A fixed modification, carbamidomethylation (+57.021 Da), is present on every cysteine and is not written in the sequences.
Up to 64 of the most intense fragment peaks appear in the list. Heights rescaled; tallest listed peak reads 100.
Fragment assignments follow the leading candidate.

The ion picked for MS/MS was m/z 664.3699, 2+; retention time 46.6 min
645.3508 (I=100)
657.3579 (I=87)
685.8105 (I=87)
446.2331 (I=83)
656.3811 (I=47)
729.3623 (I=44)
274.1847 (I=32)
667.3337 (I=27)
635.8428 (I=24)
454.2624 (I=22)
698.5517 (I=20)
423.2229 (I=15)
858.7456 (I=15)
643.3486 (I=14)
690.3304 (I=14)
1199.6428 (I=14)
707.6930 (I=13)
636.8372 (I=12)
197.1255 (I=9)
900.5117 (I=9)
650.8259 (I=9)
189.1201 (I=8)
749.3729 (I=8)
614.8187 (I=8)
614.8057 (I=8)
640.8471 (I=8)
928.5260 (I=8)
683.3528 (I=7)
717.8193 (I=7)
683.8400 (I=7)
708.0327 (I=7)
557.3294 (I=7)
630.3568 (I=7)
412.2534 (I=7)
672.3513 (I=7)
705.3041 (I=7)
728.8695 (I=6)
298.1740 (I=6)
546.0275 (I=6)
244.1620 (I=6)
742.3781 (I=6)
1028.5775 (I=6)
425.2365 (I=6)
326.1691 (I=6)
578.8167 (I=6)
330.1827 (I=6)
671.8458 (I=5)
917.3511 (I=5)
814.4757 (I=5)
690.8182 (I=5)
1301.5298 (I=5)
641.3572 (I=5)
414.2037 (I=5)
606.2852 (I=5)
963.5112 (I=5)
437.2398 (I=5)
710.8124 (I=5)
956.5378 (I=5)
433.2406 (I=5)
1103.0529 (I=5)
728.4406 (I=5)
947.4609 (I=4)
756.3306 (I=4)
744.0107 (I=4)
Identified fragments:
- 630.36: y6+
- 814.48: y8+
- 928.53: y9+
- 1199.64: y12+
Possible sequences:
- KGDVNLAIVGADR - 90%
Modifications: none
Molecular formula: C56H98N18O19
Mass error: -0.2 ppm
Intensity explained: 4%
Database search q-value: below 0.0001

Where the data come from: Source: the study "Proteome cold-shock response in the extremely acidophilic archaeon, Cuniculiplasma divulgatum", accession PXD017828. The sample comes from Cuniculiplasma divulgatum. The sample: strain: S5 (JCM 30642T); material: cells; medium: modified DSMZ medium 88. Protease: trypsin.